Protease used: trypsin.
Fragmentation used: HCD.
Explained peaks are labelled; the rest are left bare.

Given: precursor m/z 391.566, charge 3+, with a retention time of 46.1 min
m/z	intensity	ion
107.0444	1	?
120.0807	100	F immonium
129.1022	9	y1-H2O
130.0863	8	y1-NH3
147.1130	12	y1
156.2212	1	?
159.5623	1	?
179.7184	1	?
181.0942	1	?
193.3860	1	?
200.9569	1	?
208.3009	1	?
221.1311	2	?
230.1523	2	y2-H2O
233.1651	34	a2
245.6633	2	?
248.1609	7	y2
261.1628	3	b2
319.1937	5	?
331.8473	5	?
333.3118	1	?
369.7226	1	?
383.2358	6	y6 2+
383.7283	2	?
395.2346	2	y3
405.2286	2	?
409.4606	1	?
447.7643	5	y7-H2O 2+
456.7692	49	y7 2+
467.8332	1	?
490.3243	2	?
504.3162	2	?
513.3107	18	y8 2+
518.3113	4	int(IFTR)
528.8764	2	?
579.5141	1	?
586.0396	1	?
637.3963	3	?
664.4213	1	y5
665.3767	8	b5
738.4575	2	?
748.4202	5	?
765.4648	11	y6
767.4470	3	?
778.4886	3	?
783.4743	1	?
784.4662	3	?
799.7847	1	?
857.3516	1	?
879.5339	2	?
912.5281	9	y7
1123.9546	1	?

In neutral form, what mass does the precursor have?
Mass (neutral) 1171.676 Da, computed as (m/z − 1.00728) × 3.

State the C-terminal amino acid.
The residue is lysine (K).

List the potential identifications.
FIFTRIFTK
Certainty: 99%